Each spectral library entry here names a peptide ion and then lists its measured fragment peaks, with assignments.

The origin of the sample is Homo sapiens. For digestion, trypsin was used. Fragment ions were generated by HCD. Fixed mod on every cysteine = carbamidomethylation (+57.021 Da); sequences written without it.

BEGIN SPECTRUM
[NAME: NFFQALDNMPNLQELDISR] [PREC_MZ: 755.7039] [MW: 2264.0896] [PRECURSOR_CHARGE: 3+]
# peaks
101.072[9] (imm Q)
104.053[28] (imm M)
120.081[51] (imm F)
129.103[7]
130.066[7]
136.076[10]
167.082[7]
175.119[17] (y1)
184.108[6] (int(PN-CO))
200.104[5] (int(QA))
201.124[19] (int(IS))
212.103[47] (int(PN))
217.097[8]
221.552[9]
229.119[6] (int(LD))
230.078[15] (int(DN))
234.124[57] (a2)
242.150[6] (int(LQ))
243.135[5] (int(EL))
244.093[6]
262.119[34] (b2)
262.151[21] (y2)
276.135[16] (int(FQ))
280.166[6]
283.140[8]
325.187[20] (int(PNL))
343.163[12] (int(LDN))
347.171[11] (int(FQA))
375.235[38] (y3)
409.188[32] (b3)
421.722[9] (y7-H2O++)
436.220[7]
453.246[9] (int(PNLQ))
490.263[31] (y4)
537.245[11] (b4)
545.238[7]
576.292[5]
584.306[11] (y10-NH3++)
591.256[9] (b5-NH3)
592.818[45] (y10++)
603.347[42] (y5)
608.284[25] (b5)
656.276[5]
714.384[5] (y6-H2O)
721.367[8] (b6)
723.379[7]
732.389[75] (y6)
820.368[7]
836.388[6] (b7)
836.469[5]
842.441[7] (y7-H2O)
843.424[20] (y7-NH3)
860.448[61] (y7)
933.414[6] (b8-NH3)
950.440[11] (b8)
973.532[34] (y8)
1064.454[6] (b9-NH3)
1068.500[7]
1070.552[5] (y9-NH3)
1081.478[20] (b9)
1087.575[25] (y9)
1098.544[7]
1167.601[18] (y10-NH3)
1184.629[100] (y10)
END SPECTRUM
Confidence: 0.99

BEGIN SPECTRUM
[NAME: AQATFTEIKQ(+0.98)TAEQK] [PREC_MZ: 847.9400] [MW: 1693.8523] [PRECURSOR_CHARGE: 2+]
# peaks
129.103[19] (y1-H2O)
130.087[5] (y1-NH3)
147.113[16] (y1)
173.093[6] (int(AT))
183.077[35] (b2-NH3)
200.104[100] (b2)
221.130[5] (int(TF-CO))
249.125[5] (int(TF))
257.162[16] (y2-H2O)
258.145[31] (y2-NH3)
271.141[45] (b3)
275.172[35] (y2)
283.141[5]
294.953[12]
302.151[6]
347.172[5]
354.177[23] (b4-H2O)
355.161[9] (b4-NH3)
372.189[20] (b4)
386.205[13] (y3-H2O)
404.217[13] (y3)
472.204[11]
475.254[13] (y4)
491.266[11] (a5)
501.246[17] (b5-H2O)
514.235[10]
519.257[5] (b5)
550.252[5]
559.277[11] (y5-NH3)
576.303[33] (y5)
588.810[6] (y10++)
602.296[10] (b6-H2O)
603.245[18]
620.309[9] (b6)
662.348[21] (y11++)
663.343[6]
672.357[10]
687.333[10] (y6-H2O)
704.358[6] (y12-NH3++)
705.343[32] (y6)
712.864[31] (y12++)
713.379[23]
739.385[10] (y13-H2O++)
748.388[47] (y13++)
749.376[5]
799.302[13]
803.903[18] (y14-NH3++)
830.418[21]
832.448[11]
833.439[45] (y7)
838.928[31] (p-H2O++)
844.422[5] (b8-H2O)
862.432[8] (b8)
902.456[5]
946.522[32] (y8)
1075.567[38] (y9)
1175.626[6]
1176.617[62] (y10)
1323.689[42] (y11)
1420.698[12] (b13)
1424.728[25] (y12)
1426.719[5]
1478.754[6] (y13-NH3)
1495.768[39] (y13)
END SPECTRUM
Confidence: 0.99

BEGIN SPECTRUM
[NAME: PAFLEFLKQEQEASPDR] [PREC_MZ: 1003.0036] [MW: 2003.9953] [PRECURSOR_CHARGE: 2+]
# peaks
120.081[9] (imm F)
129.102[5]
136.075[4]
141.101[11] (a2)
169.097[37] (b2)
175.118[44] (y1)
233.164[4] (int(FL-CO))
243.132[4] (int(LE))
261.159[9] (int(FL))
272.170[9]
316.164[66] (b3)
387.197[32] (y3)
390.202[16] (int(FLE))
401.253[27] (a4)
427.194[4]
429.249[24] (b4)
474.231[27] (y4)
512.287[4]
530.297[10] (a5)
535.276[7]
537.269[4] (int(FLEF))
540.278[8] (b5-H2O)
545.266[35] (y5)
558.290[46] (b5)
674.309[14] (y6)
677.362[11] (a6)
705.359[63] (b6)
708.767[3]
788.876[9] (y13++)
790.448[13] (a7)
802.367[31] (y7)
818.443[37] (b7)
845.417[17] (y14++)
845.931[8]
878.875[4]
913.408[4]
915.458[4]
918.959[31] (y15++)
931.408[41] (y8)
946.548[18]
947.539[5]
954.473[12] (y16++)
959.972[4]
972.491[4]
993.999[23] (p-H2O++)
994.494[53] (p-NH3++)
995.483[15]
1041.461[9] (y9-H2O)
1042.437[23] (y9-NH3)
1059.467[100] (y9)
1074.580[11]
1187.562[99] (y10)
1203.639[9] (b10)
1300.644[54] (y11)
1331.684[8] (b11)
1447.708[56] (y12)
1461.734[10]
1531.776[9] (b13)
1558.745[4] (y13-H2O)
1576.754[36] (y13)
1618.812[9] (b14)
1619.815[12] (b14 iso1)
1689.850[10] (y14)
1830.876[11] (b16)
END SPECTRUM
Confidence: 0.99

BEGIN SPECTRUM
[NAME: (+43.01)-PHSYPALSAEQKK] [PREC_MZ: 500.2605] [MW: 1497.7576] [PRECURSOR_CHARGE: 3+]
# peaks
120.081[13]
129.102[80] (y1-H2O)
130.086[14] (y1-NH3)
131.081[15] (int(SA-CO))
136.076[19] (imm Y)
147.113[19] (y1)
156.077[8]
159.076[12] (int(SA))
169.097[7] (int(PA))
173.128[7] (int(LS-CO))
175.119[41]
183.112[11] (int(LS-H2O))
201.123[24] (int(LS))
217.082[15]
223.108[7]
226.118[9]
229.118[8]
235.119[14]
239.150[13]
240.134[17]
250.616[8]
257.160[9] (int(QK))
258.108[10] (int(EQ))
275.207[21] (y2)
278.125[19] (b2)
288.119[12] (int(SAE))
302.177[12] (y5++)
313.140[8] (b5++)
345.692[19] (y6++)
347.146[19] (b3-H2O)
365.156[31] (b3)
385.219[10]
385.255[9] (y3-H2O)
386.239[15] (y3-NH3)
403.266[16] (y3)
416.177[7] (int(SAEQ))
458.261[11]
467.203[13]
485.213[14] (int(HSYP))
486.279[11] (y9++)
510.209[72] (b4-H2O)
514.301[10] (y4-H2O)
527.235[7]
528.219[100] (b4)
532.309[17] (y4)
540.277[8]
569.303[7]
577.817[29]
603.345[29] (y5)
625.268[11] (b5)
634.358[22]
635.293[12]
653.303[23]
655.303[12]
668.316[7] (b12-NH3++)
669.851[8]
670.350[11]
690.377[85] (y6)
696.309[62] (b6)
725.391[11]
726.358[9]
754.426[10]
803.461[29] (y7)
874.498[9] (y8)
END SPECTRUM
Confidence: 0.99